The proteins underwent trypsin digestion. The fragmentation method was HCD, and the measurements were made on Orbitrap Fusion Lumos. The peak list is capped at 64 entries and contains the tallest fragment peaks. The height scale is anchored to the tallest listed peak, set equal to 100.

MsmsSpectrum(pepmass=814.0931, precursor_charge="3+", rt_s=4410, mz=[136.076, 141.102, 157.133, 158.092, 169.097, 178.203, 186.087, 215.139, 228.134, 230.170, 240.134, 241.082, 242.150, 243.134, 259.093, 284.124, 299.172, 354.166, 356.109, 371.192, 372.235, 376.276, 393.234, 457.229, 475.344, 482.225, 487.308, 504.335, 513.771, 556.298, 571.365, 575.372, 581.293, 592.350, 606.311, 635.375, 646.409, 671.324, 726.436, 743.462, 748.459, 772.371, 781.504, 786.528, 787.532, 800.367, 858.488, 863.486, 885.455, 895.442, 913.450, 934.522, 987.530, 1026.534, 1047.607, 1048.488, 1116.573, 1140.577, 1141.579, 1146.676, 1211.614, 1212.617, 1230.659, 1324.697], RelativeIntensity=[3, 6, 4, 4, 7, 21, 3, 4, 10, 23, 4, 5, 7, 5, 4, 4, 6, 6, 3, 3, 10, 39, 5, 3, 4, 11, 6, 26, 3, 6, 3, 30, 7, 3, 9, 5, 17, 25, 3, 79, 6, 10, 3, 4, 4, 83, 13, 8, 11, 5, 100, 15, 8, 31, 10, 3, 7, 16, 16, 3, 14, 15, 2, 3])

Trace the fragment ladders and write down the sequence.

The neutral mass of the precursor (m/z 814.0931, 3+) is 2439.257 Da.

y series, C-terminal end first, starting from the mass of water plus a proton (19.018):
y1 376.276: +357.258 = K(+229.16)
y2 504.335: +128.059 = Q
y3 575.372: +71.037 = A
y4 646.409: +71.037 = A
y5 743.462: +97.053 = P
y6 858.488: +115.026 = D
y7 987.530: +129.042 = E
y8 1116.573: +129.043 = E
Beyond the last y ion, up to the whole peptide (MH+): 1323.69 = a stretch of undetermined residues

b series, N-terminal end first, starting from the mass of a proton (1.007):
b1 393.234: +392.227 = Y with the terminal +229.16
b2 556.298: +163.064 = Y
b3 671.324: +115.026 = D
b4 800.367: +129.043 = E
b5 913.450: +113.083 = L/I
b6 1026.534: +113.084 = L/I
b7 1140.577: +114.043 = N
b8 1211.614: +71.037 = A
b9 1324.697: +113.083 = L/I

Answer: the peptide is [+229.1629]-YYDEIINALEEDPAAQK[+229.1629], with calculated mass 2439.258 Da. The ladders do not distinguish L from I.

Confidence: confident
Identified fragments: 136.076 [Imm-Y], 141.102 [int PA-CO], 158.092 [int NA-CO], 169.097 [int PA], 186.087 [int NA], 215.139 [int EI-CO], 228.134 [int IN], 230.170 [tag ion], 240.134 [int PAA], 241.082 [int EE-H2O], 243.134 [int EI], 259.093 [int EE], 284.124 [int DPA], 299.172 [int INA], 372.235 [y_5^2], 376.276 [y_1], 393.234 [b_1], 487.308 [y_2-NH3], 504.335 [y_2], 556.298 [b_2], 575.372 [y_3], 646.409 [y_4], 671.324 [b_3], 726.436 [y_5-NH3], 743.462 [y_5], 772.371 [a_4], 800.367 [b_4], 858.488 [y_6], 885.455 [a_5], 895.442 [b_5-H2O], 913.450 [b_5], 987.530 [y_7], 1026.534 [b_6], 1116.573 [y_8], 1140.577 [b_7], 1141.579 [b_7 iso1], 1211.614 [b_8], 1212.617 [b_8 iso1], 1324.697 [b_9]